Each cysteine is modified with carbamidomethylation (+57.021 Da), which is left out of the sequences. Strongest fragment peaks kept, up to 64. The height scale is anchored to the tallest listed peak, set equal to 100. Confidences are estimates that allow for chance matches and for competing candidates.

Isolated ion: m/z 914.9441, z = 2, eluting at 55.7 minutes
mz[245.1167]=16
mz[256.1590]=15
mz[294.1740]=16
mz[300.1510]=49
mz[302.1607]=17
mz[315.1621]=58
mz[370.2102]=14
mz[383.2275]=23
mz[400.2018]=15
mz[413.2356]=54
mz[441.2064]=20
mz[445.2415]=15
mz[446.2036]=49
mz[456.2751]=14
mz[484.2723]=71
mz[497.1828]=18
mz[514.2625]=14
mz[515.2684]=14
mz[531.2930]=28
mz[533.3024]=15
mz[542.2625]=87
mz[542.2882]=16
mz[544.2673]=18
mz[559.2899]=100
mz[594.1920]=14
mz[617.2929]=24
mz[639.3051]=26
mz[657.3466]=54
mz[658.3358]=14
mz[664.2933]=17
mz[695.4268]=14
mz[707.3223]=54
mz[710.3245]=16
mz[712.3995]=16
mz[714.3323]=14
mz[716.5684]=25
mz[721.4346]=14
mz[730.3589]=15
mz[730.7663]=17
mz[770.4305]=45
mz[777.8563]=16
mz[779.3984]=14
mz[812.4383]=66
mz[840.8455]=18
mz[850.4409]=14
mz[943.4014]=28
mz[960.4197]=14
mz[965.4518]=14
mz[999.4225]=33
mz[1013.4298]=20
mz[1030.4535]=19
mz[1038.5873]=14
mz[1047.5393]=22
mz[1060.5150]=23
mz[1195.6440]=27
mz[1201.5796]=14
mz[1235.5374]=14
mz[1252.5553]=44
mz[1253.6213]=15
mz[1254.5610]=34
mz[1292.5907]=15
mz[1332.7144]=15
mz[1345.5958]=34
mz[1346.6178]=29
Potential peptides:
1. DIAIAPLDDPTPISFDE - 0.70
What each peak is: b(3)+ (300.15), b(4)+ (413.24), a(5)+ (456.28), b(5)+ (484.27), y(4)+ (497.18), y(6)+ (707.32), b(12)-H2O+ (1201.58), b(13)+ (1332.71), y(12)+ (1345.60)

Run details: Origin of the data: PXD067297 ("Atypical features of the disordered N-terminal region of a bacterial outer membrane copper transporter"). Organism(s): Caulobacter vibrioides NA1000. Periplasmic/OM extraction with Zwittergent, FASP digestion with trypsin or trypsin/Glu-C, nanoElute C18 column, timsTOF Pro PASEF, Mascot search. Conditions of this sample: strain: NA1000; medium: PYE. The digest was prepared with trypsin. MS instrument: timsTOF Pro.